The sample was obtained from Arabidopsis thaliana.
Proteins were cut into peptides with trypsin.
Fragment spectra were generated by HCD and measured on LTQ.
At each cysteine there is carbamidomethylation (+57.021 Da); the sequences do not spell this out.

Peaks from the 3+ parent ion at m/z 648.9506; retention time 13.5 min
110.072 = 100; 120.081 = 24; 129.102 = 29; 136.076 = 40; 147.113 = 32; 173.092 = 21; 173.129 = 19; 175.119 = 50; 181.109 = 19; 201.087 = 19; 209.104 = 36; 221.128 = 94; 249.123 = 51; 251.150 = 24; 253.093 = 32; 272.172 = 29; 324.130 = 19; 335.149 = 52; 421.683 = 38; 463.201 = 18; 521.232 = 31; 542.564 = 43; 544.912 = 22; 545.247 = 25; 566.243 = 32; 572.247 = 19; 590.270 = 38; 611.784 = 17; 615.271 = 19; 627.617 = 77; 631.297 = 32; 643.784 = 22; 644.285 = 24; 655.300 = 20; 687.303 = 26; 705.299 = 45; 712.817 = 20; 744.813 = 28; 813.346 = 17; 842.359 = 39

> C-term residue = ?
Arginine (R).

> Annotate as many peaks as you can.
y1: 175.119
y2: 272.172
y5: 590.270
y6: 705.299
y7: 842.359
y7 2+: 421.683
y11 2+: 643.784
y12 2+: 687.303
y13 2+: 744.813
y14 2+: 813.346
y14 3+: 542.564
y15 3+: 566.243
y16 3+: 615.271
b2: 249.123
b5: 572.247
y11-CH4SO 2+: 611.784
y12-CH4SO 2+: 655.300
y13-CH4SO 2+: 712.817
a2: 221.128
p-CH4SO 3+: 627.617
int(AH-CO): 181.109
int(AH): 209.104
int(HD): 253.093
int(AHD): 324.130
immonium H: 110.072
immonium F: 120.081
y11 2+ isotope: 644.285

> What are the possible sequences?
TFAHDSPSLM[+15.9949]HDCASPR
Conf.: very high, 99%
Not ruled out: none in contention